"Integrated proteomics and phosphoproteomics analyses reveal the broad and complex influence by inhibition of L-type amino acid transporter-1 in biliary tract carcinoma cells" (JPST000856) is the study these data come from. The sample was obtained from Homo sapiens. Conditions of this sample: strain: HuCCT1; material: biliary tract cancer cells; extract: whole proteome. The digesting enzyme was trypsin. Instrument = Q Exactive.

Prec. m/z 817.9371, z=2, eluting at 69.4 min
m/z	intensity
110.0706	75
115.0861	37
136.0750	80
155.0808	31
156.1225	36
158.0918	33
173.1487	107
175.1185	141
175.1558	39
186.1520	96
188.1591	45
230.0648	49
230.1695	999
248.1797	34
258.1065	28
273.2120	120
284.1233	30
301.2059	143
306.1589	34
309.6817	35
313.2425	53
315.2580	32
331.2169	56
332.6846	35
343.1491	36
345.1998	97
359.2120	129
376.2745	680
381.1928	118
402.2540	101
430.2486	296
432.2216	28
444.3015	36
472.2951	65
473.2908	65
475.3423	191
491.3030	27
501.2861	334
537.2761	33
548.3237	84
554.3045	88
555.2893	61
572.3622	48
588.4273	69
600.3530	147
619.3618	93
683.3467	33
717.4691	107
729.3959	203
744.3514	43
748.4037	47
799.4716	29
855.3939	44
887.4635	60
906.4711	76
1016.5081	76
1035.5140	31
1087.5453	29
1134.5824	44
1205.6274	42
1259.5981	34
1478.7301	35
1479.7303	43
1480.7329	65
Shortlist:
1. (tmt)-AEAVESAQ(deam)AGDK(tmt): 99%
PTMs: a TMT 6/10/11-plex tag on the N-terminus, deamidation on Q8 and a TMT 6/10/11-plex tag on K12
Molecular formula: C63[13C]8H117N15[15N]2O26
Monoisotopic mass: 1633.8565 Da
Error: +1.9 ppm
Intensity explained: 61%
Bond coverage: 10 of 11
Protein match: DNA replication licensing factor MCM6 (MCM6, Q14566)
Species: Homo sapiens
Neutral mass: 1633.860 Da
Fragment annotation:
110.0706	75	none
115.0861	37	none
136.0750	80	none
155.0808	31	none
156.1225	36	none
158.0918	33	none
173.1487	107	none
175.1185	141	none
175.1558	39	none
186.1520	96	none
188.1591	45	none
230.0648	49	none
230.1695	999	tag ion
248.1797	34	none
258.1065	28	int. Q(deam)AG
273.2120	120	a1
284.1233	30	none
301.2059	143	b1
306.1589	34	none
309.6817	35	none
313.2425	53	none
315.2580	32	none
331.2169	56	none
332.6846	35	none
343.1491	36	none
345.1998	97	none
359.2120	129	none
376.2745	680	y1
381.1928	118	none
402.2540	101	a2
430.2486	296	b2
432.2216	28	none
444.3015	36	none
472.2951	65	none
473.2908	65	a3
475.3423	191	none
491.3030	27	y2
501.2861	334	b3
537.2761	33	none
548.3237	84	y3
554.3045	88	none
555.2893	61	none
572.3622	48	a4
588.4273	69	none
600.3530	147	b4
619.3618	93	y4
683.3467	33	none
717.4691	107	none
729.3959	203	b5
744.3514	43	none
748.4037	47	y5
799.4716	29	none
855.3939	44	none
887.4635	60	b7
906.4711	76	y7
1016.5081	76	b8
1035.5140	31	y8
1087.5453	29	b9
1134.5824	44	y9
1205.6274	42	y10
1259.5981	34	b11
1478.7301	35	none
1479.7303	43	none
1480.7329	65	none